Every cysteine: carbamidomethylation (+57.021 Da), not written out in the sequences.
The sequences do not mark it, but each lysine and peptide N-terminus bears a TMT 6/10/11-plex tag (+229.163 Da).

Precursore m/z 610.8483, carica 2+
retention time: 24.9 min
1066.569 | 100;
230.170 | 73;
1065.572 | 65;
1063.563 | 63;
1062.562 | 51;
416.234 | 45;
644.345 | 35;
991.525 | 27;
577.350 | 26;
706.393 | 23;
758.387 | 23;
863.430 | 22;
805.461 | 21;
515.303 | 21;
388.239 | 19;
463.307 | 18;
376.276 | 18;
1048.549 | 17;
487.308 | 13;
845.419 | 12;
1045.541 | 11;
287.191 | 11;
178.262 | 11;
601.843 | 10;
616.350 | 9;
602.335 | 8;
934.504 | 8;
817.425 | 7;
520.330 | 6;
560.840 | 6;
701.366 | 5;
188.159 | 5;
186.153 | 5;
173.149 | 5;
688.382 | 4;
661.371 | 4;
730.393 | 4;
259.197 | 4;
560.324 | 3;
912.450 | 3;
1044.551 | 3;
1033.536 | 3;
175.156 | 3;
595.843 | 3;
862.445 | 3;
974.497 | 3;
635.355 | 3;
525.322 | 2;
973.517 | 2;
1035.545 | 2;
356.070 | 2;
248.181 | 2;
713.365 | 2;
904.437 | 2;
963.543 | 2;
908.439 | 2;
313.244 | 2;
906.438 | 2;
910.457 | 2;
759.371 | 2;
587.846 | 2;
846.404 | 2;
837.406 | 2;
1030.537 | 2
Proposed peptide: GEVENSK, near certain, 99%
PTMs: only the fixed ones
Elemental formula: C46[13C]8H91N11[15N]2O18
Monoisotopic mass: 1219.6814 Da
Matched intensity: 47%
Order not shown by the fragments: none
Annotated peaks: y1 at 376.276 | y2 at 463.307 | y3 at 577.350 | y4 at 706.393 | y5 at 805.461 | y6 at 934.504 | b1 at 287.191 | b2 at 416.234 | b3 at 515.303 | b4 at 644.345 | b5 at 758.387 | b6 at 845.419 | y3-17 at 560.324 | y4-18 at 688.382 | a1 at 259.197 | a2 at 388.239 | a3 at 487.308 | a4 at 616.350 | a5 at 730.393 | a6 at 817.425 | parent-18^2 at 601.843 | parent-17^2 at 602.335 | tag ion at 230.170

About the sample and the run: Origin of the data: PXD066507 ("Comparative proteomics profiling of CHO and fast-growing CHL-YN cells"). The sample is from Cricetulus griseus. Sample details: tmt channels: CHO-K1-IgG cells, CHL-YN-IgG cells, lung tissue (triplicates); fraction: 23. The digest was prepared with trypsin. Recorded with HCD fragmentation (instrument: Orbitrap Fusion Lumos).